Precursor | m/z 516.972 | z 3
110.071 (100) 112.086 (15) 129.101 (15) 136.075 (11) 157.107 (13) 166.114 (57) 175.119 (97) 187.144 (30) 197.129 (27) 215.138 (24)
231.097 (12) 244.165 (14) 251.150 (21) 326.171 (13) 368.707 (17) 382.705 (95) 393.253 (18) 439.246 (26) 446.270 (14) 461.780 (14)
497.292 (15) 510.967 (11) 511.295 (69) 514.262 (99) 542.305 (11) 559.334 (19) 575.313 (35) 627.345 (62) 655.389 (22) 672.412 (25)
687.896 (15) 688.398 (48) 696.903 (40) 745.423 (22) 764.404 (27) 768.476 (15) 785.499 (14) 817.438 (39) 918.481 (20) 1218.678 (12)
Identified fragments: 175.12 = y1; 166.11 = y2++; 559.33 = y4; 672.41 = y5; 785.50 = y6; 393.25 = y6++; 461.78 = y7++; 696.90 = y11++; 514.26 = b4; 627.35 = b5; 764.40 = b6; 382.71 = b6++; 439.25 = b7++; 1218.68 = b10; 687.90 = b11++; 157.11 = y1-H2O; 542.31 = y4-NH3; 655.39 = y5-NH3; 768.48 = y6-NH3; 510.97 = precursor-H2O+++; 511.30 = precursor-NH3+++; 251.15 = IH internal; 110.07 = immonium H; 112.09 = immonium R-NH3
Assignment: RIEDIHLLVERR
Posterior probability: 99%
Next best: none close
Molecular formula: C67H117N23O19
Monoisotopic mass: 1547.8896 Da
Cleavages seen: 8 of 11
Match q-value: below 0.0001
Source protein: Autotaxin (ENPP2, Q13822)
Protein positions: 440-451
Neutral mass: 1547.894 Da
Residues the ladder does not order: I2-D4, V9-E10

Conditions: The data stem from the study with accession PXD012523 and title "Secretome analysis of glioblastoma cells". The sample originates from Homo sapiens. The study asks which proteins glioblastoma cells secrete under hypoxia in a PERK-dependent way. Conditioned serum-free media from LN308 cells were collected after 72 h under hypoxia or normoxia, with or without the PERK inhibitor GSK2606414, and analysed by label-free shotgun proteomics. Experimental condition: strain: LN308 glioblastoma cell line; material: conditioned medium (secretome); medium: serum-free DMEM; extract: ethanol-precipitated proteins, tryptic digest. Cleaved with trypsin. Fragmentation: HCD; instrument: Q Exactive.